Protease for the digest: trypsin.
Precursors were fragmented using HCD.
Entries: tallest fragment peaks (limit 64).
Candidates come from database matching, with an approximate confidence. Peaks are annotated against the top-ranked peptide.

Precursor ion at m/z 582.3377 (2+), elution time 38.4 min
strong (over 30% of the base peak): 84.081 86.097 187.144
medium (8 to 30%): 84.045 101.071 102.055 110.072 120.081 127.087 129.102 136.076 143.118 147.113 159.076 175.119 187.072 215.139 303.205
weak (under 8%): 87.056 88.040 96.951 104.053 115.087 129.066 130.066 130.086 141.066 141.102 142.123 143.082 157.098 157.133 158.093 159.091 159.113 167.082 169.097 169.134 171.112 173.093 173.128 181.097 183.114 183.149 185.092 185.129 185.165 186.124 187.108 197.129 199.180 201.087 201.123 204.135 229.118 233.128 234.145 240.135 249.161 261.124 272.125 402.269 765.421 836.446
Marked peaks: [(147.113, "y1 +K"), (303.205, "y3 +GV"), (402.269, "y4 +V"), (765.421, "y7 +AEY"), (836.446, "y8 +A"), (215.139, "b2 +TL"), (129.102, "y1-18"), (130.086, "y1-17"), (197.129, "b2-18"), (187.144, "a2"), (272.125, "int. AAE"), (84.045, "imm(E-18)"), (84.081, "imm(K-17)"), (86.097, "imm(L/I)"), (102.055, "imm(E)"), (136.076, "imm(Y)")]
Potential peptides:
1) TLIAAEYVGVK [0.95]
Calculated monoisotopic mass: 1162.6598 Da
Share of listed intensity explained: 55%
Bond coverage: 6 of 10
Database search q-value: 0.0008
Observed mass: 1162.661 Da